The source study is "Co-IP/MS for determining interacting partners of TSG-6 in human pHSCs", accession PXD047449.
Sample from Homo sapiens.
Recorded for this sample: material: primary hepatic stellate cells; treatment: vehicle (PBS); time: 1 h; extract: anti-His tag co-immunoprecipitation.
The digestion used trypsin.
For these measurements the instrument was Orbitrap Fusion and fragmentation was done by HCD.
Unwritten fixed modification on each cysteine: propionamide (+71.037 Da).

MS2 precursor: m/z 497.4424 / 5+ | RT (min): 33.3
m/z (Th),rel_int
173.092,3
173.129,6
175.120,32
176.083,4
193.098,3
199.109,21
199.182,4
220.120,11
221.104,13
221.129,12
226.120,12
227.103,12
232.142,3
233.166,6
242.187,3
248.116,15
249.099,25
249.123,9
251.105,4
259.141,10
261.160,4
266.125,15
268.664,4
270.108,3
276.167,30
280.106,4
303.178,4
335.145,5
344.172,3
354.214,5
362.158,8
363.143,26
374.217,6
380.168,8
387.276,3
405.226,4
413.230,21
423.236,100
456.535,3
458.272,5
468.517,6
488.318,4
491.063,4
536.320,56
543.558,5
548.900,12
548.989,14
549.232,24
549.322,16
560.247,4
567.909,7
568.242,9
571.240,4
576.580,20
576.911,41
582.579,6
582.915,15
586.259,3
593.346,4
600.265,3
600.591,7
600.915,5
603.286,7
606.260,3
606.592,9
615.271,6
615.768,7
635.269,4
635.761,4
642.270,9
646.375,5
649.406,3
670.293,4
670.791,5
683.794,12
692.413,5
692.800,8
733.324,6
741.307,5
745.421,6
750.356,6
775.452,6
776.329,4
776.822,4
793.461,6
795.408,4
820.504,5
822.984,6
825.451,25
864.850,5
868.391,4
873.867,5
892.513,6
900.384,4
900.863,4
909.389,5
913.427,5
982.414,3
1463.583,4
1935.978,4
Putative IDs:
  QHNPPSDRDAEHYDTAILFTR 0.90
Molecular formula: C107H159N33O36
Error: +5.3 ppm
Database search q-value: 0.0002
Neutral mass: 2482.176 Da
Order not shown by the fragments: Q1-H2, P4-D7, R8-H12, Y13-A16
Peak assignments:
mz,ion
175.120,y1
248.116,b2-H2O
249.099,b2-NH3
259.141,y2-NH3
266.125,b2
268.664,y4++
276.167,y2
362.158,b3-H2O
363.143,b3-NH3
380.168,b3
405.226,y3-H2O
423.236,y3
536.320,y4
615.271,b11-H2O++
615.768,b11-H2O++ isotope
649.406,y5
683.794,b12-H2O++
692.800,b12++
776.329,b7
873.867,b15-NH3++